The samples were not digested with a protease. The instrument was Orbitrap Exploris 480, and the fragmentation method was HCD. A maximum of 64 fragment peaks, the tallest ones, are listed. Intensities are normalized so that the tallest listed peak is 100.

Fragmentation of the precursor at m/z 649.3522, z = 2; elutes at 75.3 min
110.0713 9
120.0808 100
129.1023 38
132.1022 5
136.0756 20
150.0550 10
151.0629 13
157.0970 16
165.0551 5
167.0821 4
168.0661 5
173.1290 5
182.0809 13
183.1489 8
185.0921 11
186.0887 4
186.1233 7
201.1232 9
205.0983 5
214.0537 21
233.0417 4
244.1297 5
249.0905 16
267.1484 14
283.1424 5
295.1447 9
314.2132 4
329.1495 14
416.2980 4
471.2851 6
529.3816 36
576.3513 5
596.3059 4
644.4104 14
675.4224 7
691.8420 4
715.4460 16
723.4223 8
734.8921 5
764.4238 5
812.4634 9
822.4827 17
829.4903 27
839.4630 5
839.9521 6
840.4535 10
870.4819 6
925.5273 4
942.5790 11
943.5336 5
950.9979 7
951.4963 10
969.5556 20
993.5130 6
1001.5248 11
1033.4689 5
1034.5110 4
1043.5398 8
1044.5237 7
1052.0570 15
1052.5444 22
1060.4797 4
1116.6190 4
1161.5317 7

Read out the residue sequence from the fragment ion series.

The 2+ precursor ion, m/z 649.3522, has neutral mass 1296.690 Da.

b ions, from the N-terminus, starting at a proton (1.007):
b2 186.1233: +185.1160 = a gap that may be G + K (this step gives no order)
b3 314.2132: +128.0899 = K
b5 576.3513: +262.1381 = a gap that may be V + Y (this step gives no order)
b6 675.4224: +99.0711 = V
b7 822.4827: +147.0603 = F
b8 969.5556: +147.0729 = F
b9 1116.6190: +147.0634 = F
MH+ less water exceeds the last b ion by 163.07, corresponding to Y

The steps fix [185.1160 Da]K[262.1381 Da]VFFFY, where a mass stands for residues that they leave open.

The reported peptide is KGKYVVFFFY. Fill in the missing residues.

KG accounts for the 185.1160 gap (calc. 185.116).
YV accounts for the 262.1381 gap (calc. 262.132).
Peptide mass: 1296.691 Da (calculated).

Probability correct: 0.99
Ions assigned: 182.08: y1; 329.15: y2; 186.12: b2; 314.21: b3; 576.35: b5; 675.42: b6; 822.48: b7; 969.56: b8; 1116.62: b9; 120.08: imm F; 136.08: imm Y